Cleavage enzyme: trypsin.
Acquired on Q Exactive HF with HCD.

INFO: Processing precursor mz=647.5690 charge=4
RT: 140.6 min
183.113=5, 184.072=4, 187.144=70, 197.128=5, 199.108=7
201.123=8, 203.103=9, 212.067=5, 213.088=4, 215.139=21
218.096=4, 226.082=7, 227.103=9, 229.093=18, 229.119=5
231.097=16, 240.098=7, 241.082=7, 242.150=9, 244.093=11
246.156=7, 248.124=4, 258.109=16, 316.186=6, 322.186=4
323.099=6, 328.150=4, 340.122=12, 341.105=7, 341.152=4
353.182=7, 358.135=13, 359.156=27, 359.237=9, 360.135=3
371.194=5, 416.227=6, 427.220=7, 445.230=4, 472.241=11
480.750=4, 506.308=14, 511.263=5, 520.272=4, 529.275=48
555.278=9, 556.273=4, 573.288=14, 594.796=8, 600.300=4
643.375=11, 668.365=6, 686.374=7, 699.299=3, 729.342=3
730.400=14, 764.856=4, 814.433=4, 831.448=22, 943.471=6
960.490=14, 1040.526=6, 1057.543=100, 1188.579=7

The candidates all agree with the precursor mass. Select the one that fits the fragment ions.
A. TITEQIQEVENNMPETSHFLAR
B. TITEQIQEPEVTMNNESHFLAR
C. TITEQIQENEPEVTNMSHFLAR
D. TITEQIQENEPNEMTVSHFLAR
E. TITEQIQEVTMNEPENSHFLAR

Final answer: A, TITEQIQEVENNMPETSHFLAR. Count of matched b and y ions: 22 for A, 14 for B, 13 for C, 13 for D and 14 for E.

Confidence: 0.99
Labelled peaks: 187.144 a2+, 197.128 b2-H2O+, 199.108 internal-PE-CO, 201.123 internal-EV-CO, 203.103 internal-TE-CO, 213.088 internal-TE-H2O, 215.139 b2+, 226.082 internal-EN-H2O, 227.103 internal-PE, 229.093 internal-NN, 229.119 internal-EV, 231.097 internal-TE, 240.098 internal-EQ-H2O, 242.150 internal-QI, 244.093 internal-EN, 246.156 y2+, 258.109 internal-EQ, 316.186 b3+, 322.186 y5++, 328.150 internal-PET, 353.182 y9+++, 358.135 internal-ENN, 359.156 internal-TEQ, 359.237 y3+, 360.135 internal-NNM, 371.194 internal-EQI, 416.227 y7++, 427.220 b4-H2O+, 445.230 b4+, 472.241 y8-NH3++, 480.750 y8++, 506.308 y4+, 520.272 y9-H2O++, 529.275 y9++, 555.278 b5-H2O+, 573.288 b5+, 594.796 y10++, 643.375 y5+, 668.365 b6-H2O+, 686.374 b6+, 730.400 y6+, 764.856 y13-NH3++, 814.433 b7+, 831.448 y7+, 943.471 b8+, 960.490 y8+, 1040.526 y9-NH3+, 1057.543 y9+, 1188.579 y10+